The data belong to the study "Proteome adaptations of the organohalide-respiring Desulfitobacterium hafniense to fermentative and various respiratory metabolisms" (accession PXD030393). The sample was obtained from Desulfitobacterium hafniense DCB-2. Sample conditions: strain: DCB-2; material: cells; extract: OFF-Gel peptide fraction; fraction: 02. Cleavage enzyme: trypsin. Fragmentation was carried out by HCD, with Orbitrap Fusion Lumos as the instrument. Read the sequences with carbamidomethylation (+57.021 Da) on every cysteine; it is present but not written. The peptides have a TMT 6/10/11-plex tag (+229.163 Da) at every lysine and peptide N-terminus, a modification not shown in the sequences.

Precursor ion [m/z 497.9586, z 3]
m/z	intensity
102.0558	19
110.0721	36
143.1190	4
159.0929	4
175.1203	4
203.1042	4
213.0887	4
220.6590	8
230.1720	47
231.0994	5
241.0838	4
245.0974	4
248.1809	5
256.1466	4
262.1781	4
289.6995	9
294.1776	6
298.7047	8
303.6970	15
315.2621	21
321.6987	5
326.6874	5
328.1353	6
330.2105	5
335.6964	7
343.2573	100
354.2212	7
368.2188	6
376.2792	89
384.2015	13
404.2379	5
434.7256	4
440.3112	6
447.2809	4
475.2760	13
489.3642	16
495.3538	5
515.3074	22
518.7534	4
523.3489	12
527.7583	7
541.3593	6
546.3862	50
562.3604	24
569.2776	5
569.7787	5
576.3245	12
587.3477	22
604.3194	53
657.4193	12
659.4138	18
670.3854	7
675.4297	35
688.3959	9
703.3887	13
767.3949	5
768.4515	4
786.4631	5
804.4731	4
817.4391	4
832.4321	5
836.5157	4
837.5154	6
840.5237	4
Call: IPM(ox)TEEGLK, confident
Modifications: oxidation on M3; Formula: C60[13C]8H116N12[15N]2O20S; Calculated monoisotopic mass: 1490.8420 Da; Precursor mass error: +8.0 ppm; Bonds covered: 8 of 8; From protein: Probable transaldolase (tal, B8FZ81); Location: 84-92; Observed mass: 1490.854 Da; Order not shown by the fragments: none
Fragment assignments:
- b1, 343.2573
- y1, 376.2792
- y3, 546.3862
- whole tag, 230.1720
- y4, 675.4297
- b3, 587.3477
- a1, 315.2621
- imm. E, 102.0558
- y2, 489.3642
- b3-CH4SO, 523.3489
- y4-H2O, 657.4193
- b4, 688.3959
- b4-H2O, 670.3854
- b2, 440.3112
- int. TE, 231.0994
- y5-H2O, 786.4631
- int. TE-CO, 203.1042
- int. PM(ox), 245.0974
- y5, 804.4731
- b5, 817.4391
- int. TE-H2O, 213.0887